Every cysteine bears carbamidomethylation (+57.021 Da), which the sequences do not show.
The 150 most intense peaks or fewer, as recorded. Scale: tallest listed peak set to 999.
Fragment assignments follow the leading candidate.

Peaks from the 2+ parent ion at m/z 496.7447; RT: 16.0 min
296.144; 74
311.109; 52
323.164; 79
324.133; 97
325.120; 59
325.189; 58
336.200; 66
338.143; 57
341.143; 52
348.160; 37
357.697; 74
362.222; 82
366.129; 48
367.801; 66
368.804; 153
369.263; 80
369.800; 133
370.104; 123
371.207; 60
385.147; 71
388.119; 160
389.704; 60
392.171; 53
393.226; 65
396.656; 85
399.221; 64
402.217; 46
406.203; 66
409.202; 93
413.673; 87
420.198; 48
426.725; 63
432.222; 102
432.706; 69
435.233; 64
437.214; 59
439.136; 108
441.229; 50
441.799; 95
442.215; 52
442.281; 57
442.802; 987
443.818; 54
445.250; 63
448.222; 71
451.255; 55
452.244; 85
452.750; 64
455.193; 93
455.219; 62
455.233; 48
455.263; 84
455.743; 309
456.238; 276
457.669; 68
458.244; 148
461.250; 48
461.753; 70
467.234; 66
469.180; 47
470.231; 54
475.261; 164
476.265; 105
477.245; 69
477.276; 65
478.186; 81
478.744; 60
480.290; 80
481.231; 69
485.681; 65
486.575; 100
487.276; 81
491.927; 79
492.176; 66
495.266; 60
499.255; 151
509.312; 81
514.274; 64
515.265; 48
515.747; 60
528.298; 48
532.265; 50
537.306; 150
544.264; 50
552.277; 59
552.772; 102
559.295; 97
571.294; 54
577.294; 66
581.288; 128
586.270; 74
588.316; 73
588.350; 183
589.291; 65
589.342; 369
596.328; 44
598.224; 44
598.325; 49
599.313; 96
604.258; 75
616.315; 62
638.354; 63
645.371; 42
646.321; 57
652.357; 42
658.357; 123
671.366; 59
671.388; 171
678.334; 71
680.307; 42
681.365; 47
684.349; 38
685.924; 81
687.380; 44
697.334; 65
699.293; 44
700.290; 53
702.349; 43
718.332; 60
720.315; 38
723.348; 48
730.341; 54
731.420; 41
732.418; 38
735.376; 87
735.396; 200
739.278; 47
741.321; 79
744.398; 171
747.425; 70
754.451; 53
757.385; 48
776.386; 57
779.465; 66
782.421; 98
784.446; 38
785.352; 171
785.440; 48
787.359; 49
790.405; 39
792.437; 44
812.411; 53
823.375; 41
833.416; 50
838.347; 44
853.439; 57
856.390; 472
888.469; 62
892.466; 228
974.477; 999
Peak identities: 341.143 b3-CH4SO, 388.119 b3-NH3, 458.244 y4-NH3, 475.261 y4, 476.265 y4 iso1, 588.350 y5, 671.388 y6-CH4SO, 735.376 y6
Likeliest peptide: QEM[+15.9949]LNSVR (0.90)
Modifications: oxidation on M3 | Chemical formula: C39H69N13O15S | Matched intensity: 8% | Cleavages seen: 3 of 7 | Precursor neutral mass: 991.475 Da | Order taken from the database: Q1-E2, N5-R8

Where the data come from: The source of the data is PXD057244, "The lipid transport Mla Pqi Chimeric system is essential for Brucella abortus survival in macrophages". The biological source of the sample is Brucella abortus. The study characterises Mpc, a lipid transport complex with homology to the Mla and Pqi systems, in Brucella abortus, looking at its roles in envelope stress tolerance, macrophage survival and outer membrane vesicle lipid composition. This proteomics dataset is a Strep-tag pull-down of MpcA from a strain carrying chromosomal MpcA-StrepTag, used to identify its interaction partners. Conditions of this sample: material: cell lysate; extract: Strep-tag affinity pull-down of MpcA (MagStrep XT beads). The sample was digested using trypsin. Instrument for these spectra: timsTOF Pro.